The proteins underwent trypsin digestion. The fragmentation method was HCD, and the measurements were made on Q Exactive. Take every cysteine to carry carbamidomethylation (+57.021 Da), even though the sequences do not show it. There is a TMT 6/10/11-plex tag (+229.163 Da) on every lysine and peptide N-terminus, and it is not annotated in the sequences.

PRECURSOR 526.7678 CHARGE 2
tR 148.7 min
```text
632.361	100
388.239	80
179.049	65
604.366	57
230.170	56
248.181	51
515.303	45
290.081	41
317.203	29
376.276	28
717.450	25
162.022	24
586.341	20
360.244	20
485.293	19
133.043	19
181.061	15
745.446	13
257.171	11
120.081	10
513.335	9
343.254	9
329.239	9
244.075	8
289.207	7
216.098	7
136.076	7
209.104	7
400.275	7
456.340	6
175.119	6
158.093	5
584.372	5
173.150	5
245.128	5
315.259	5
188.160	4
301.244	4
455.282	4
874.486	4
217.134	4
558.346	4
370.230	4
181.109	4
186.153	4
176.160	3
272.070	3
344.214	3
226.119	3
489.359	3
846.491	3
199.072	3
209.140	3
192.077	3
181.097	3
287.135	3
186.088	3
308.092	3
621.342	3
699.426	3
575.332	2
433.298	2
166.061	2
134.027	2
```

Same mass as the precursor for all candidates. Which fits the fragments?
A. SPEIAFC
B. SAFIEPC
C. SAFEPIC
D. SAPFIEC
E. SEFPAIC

D - SAPFIEC. Tally of matched b and y ions: 3 for A, 4 for B, 4 for C, 8 for D and 3 for E.

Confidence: 98%
Fragment annotation: [(120.081, "Imm-F"), (133.043, "Imm-C(cam)"), (179.049, "y1"), (217.134, "internal PF-CO"), (230.170, "whole tag"), (245.128, "internal PF"), (289.207, "a1"), (290.081, "y2-H2O"), (308.092, "y2"), (317.203, "b1"), (360.244, "a2"), (370.230, "b2-H2O"), (388.239, "b2"), (485.293, "b3"), (604.366, "a4"), (632.361, "b4"), (717.450, "a5"), (745.446, "b5"), (846.491, "a6"), (874.486, "b6")]